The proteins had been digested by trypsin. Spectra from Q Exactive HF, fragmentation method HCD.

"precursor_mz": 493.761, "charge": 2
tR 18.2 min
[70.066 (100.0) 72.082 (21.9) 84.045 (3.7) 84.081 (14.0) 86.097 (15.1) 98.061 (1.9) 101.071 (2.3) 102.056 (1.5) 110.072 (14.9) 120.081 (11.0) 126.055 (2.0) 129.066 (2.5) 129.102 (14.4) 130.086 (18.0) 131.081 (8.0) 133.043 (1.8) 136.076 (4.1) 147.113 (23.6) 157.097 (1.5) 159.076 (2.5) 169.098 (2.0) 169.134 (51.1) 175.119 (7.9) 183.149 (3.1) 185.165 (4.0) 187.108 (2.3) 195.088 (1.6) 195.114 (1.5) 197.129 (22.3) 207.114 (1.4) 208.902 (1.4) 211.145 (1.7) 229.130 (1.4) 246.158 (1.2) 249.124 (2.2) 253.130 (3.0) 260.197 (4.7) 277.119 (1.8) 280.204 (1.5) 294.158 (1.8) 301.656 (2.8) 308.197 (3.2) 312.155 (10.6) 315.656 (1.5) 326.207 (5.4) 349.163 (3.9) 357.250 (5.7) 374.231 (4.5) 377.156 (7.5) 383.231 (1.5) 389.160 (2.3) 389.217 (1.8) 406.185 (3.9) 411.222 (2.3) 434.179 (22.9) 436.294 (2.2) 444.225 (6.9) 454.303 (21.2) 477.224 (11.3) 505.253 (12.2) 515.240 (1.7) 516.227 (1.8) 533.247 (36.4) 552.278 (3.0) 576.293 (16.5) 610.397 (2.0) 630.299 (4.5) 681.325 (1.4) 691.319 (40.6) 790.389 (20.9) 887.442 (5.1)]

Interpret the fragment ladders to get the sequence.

With m/z 493.761 and charge 2+, the precursor has a neutral mass of 985.507 Da.

y ions read from the C-terminal end; the starting point is water plus a proton (19.018):
y1 175.119: +156.101 = R
y2 246.158: +71.039 = A
y3 406.185: +160.027 = C(+57.02)
y4 477.224: +71.039 = A
y5 576.293: +99.069 = V
y6 691.319: +115.026 = D
y7 790.389: +99.070 = V
y8 887.442: +97.053 = P
Whole peptide (MH+) minus the last y ion: 99.07 = V

b series, read from the N-terminus, beginning at a proton (1.007):
b2 197.129: +196.122 = a gap (could be P + V, in either order)
b4 411.222: +214.093 = a gap (could be D + V, in either order)

The peptide in the match is VPVDVAC(cam)AR, at 985.502 Da by calculation.

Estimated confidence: confident
Ions assigned: 70.066 P immonium; 72.082 V immonium; 133.043 C(cam) immonium; 169.134 a2; 175.119 y1; 197.129 b2; 229.130 y2-NH3; 246.158 y2; 312.155 int(PVD); 383.231 a4; 389.160 y3-NH3; 406.185 y3; 411.222 b4; 444.225 y8^2; 477.224 y4; 576.293 y5; 691.319 y6; 790.389 y7; 887.442 y8